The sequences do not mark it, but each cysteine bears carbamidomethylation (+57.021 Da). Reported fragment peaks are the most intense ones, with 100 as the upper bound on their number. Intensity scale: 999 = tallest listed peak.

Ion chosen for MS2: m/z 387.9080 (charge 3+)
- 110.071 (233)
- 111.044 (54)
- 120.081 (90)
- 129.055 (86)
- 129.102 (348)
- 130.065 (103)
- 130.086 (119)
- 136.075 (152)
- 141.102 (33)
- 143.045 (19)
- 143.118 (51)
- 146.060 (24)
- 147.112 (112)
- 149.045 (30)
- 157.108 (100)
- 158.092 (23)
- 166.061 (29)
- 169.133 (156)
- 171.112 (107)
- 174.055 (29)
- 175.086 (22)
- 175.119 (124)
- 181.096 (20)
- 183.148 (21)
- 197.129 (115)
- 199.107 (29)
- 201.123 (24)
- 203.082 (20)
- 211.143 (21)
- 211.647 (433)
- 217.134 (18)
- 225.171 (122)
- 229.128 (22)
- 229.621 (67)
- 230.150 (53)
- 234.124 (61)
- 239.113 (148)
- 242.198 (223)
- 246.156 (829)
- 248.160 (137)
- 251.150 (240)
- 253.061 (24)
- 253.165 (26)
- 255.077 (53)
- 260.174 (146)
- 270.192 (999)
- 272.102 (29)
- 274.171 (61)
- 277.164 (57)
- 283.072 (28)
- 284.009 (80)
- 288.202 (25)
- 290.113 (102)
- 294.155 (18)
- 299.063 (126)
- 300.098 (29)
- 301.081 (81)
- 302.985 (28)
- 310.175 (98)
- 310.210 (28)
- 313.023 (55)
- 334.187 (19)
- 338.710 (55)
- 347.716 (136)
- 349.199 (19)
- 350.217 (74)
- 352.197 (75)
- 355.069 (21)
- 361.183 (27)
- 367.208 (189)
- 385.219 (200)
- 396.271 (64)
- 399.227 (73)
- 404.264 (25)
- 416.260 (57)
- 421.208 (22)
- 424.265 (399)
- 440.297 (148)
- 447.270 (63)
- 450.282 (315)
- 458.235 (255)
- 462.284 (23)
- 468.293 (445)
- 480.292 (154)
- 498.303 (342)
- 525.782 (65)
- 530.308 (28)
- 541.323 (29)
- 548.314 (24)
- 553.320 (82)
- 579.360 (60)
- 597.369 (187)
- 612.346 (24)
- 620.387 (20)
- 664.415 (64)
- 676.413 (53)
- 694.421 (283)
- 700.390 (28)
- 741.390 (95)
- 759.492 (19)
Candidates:
- RIPTPVIHTK [confident]
Chemical formula: C53H92N16O13; Monoisotopic mass: 1160.7030 Da; Precursor mass error: -0.7 ppm; Cleavages seen: 7 of 9; Order not shown by the fragments: R1-I2, P3-T4
Peaks accounted for:
imm H: 110.071
y1-H2O: 129.102
y1-NH3: 130.086
y1: 147.112
internal PV-CO: 169.133
internal PT-CO: 171.112
b3-H2O++: 175.119
internal PT-H2O: 181.096
internal IP-CO: 183.148
internal PV: 197.129
internal PT: 199.107
internal IP: 211.143
y2-H2O: 230.150
internal HT: 239.113
a2: 242.198
y2: 248.160
internal IH: 251.150
b2-NH3: 253.165
b2: 270.192
b5-H2O++: 274.171
internal PVI: 310.210
internal IHT-H2O: 334.187
y6-H2O++: 338.710
y6++: 347.716
b3-NH3: 350.217
internal IHT: 352.197
y3-H2O: 367.208
y3: 385.219
a4: 440.297
internal PVIH: 447.270
b4-H2O: 450.282
b4: 468.293
y4-H2O: 480.292
y4: 498.303
b5-NH3: 548.314
y5-H2O: 579.360
y5: 597.369
b6: 664.415
y6-H2O: 676.413
y6: 694.421
b7-H2O: 759.492

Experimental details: Organism: Homo sapiens. Fragmented using HCD.